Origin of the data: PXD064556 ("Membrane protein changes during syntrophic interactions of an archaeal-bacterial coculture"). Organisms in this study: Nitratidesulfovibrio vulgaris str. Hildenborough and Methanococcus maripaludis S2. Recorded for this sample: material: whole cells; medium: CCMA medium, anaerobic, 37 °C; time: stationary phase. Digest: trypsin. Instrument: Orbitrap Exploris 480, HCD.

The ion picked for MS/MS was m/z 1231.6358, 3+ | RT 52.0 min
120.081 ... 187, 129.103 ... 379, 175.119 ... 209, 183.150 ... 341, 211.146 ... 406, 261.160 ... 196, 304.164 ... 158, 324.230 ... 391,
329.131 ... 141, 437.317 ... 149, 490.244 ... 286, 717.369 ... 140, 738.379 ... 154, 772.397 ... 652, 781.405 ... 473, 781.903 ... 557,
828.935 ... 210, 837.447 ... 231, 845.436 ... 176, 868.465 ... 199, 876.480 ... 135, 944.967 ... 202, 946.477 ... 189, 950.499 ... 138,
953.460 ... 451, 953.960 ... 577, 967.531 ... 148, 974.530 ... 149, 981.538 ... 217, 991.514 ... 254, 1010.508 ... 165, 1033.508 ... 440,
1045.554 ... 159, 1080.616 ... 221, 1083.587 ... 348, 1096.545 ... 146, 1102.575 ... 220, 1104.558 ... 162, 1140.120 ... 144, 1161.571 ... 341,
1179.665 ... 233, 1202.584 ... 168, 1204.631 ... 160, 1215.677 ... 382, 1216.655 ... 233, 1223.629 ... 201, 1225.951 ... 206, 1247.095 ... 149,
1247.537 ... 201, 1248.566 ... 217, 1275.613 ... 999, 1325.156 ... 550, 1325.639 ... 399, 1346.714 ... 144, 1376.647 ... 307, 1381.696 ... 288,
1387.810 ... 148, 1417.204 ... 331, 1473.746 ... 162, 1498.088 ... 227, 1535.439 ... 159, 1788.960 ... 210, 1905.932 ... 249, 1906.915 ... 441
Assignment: LFLDEKLDAGIMNTIIPLSTMTNGASTQNLWER
Confidence: confident, 99%
Modified residues: none | Formula: C162H262N42O52S2 | Cleavages seen: 19 of 32 | Source protein: Hydrogenase, CooU subunit, putative (DVU_2290, Q729Q9) | Taxon: Nitratidesulfovibrio vulgaris | Neutral mass: 3691.886 Da | Residues whose order the peaks leave open: L1-F2, L3-D8, N13-T14, P17-M21, N29-L30
Fragment annotation:
| m/z | ion |
|---|---|
| 120.081 | Imm-F |
| 175.119 | y1 |
| 183.150 | internal IP-CO |
| 211.146 | internal IP |
| 261.160 | b2 |
| 304.164 | y2 |
| 324.230 | internal IIP |
| 437.317 | internal IIPL |
| 490.244 | y3 |
| 717.369 | y5 |
| 772.397 | b14-H2O++ |
| 781.405 | b14++ |
| 781.903 | b14++ M+1 |
| 828.935 | b15-H2O++ |
| 845.436 | y6 |
| 946.477 | y7 |
| 953.460 | y17++ |
| 953.960 | y17++ M+1 |
| 974.530 | b8 |
| 1033.508 | y8 |
| 1045.554 | b9 |
| 1102.575 | b10 |
| 1104.558 | y9 |
| 1161.571 | y10 |
| 1215.677 | b11 |
| 1225.951 | parent-NH3+++ |
| 1275.613 | y11 |
| 1346.714 | b12 |
| 1376.647 | y12 |
| 1905.932 | y17 |